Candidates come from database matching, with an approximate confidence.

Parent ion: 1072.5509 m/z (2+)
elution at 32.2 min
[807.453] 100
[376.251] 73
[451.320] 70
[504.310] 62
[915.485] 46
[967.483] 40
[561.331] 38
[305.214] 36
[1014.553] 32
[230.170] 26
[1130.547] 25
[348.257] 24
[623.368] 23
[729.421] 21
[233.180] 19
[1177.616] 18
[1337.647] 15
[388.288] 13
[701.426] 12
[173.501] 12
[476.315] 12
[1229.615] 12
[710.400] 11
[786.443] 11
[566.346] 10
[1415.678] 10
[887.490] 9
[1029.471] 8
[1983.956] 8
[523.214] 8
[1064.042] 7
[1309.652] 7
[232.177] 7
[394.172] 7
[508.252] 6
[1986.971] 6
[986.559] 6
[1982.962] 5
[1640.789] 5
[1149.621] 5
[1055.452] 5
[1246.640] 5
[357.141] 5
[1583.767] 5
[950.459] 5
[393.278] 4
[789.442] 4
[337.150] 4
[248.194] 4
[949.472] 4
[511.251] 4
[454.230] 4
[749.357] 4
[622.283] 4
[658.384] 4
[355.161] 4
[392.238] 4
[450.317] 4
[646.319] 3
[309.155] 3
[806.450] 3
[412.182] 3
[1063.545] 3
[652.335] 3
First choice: [TMTpro]-AQGPAGEVYC[Carbamidomethyl]PSGDK[TMTpro]
How sure: confident
Modifications: a TMTpro tag on the N-terminus, carbamidomethylation on C10 and a TMTpro tag on K15
Elemental formula: C80[13C]14H148N20[15N]4O30S
Error: +0.3 ppm
Bonds covered: 14 of 14
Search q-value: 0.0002
Taxon: Rattus norvegicus
Measured neutral mass: 2143.087 Da
What each peak is: 807.453: y5, 376.251: b1, 451.320: y1, 504.310: b2, 915.485: b7, 967.483: y6, 561.331: b3, 305.214: intact tag, 1014.553: b8, 1130.547: y7, 348.257: a1, 623.368: y3, 729.421: b5, 1177.616: b9, 1337.647: b10, 701.426: a5, 476.315: a2, 1229.615: y8, 710.400: y4, 786.443: b6, 566.346: y2, 1415.678: y10, 887.490: a7, 1064.042: precursor-NH3 2+, 1309.652: a10, 986.559: a8, 1640.789: y13, 1149.621: a9, 357.141: int. PSGD, 1583.767: y12, 950.459: y6-NH3, 789.442: y5-H2O, 949.472: y6-H2O, 454.230: int. PAGEV, 658.384: b4, 355.161: int. PAGE, 1063.545: precursor-H2O 2+

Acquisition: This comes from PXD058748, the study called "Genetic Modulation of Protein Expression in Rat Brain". The sample under study is from Rattus norvegicus. Experimental condition: material: whole brain. Enzyme: trypsin. Peptides were fragmented with HCD and the spectra were recorded on Orbitrap Fusion.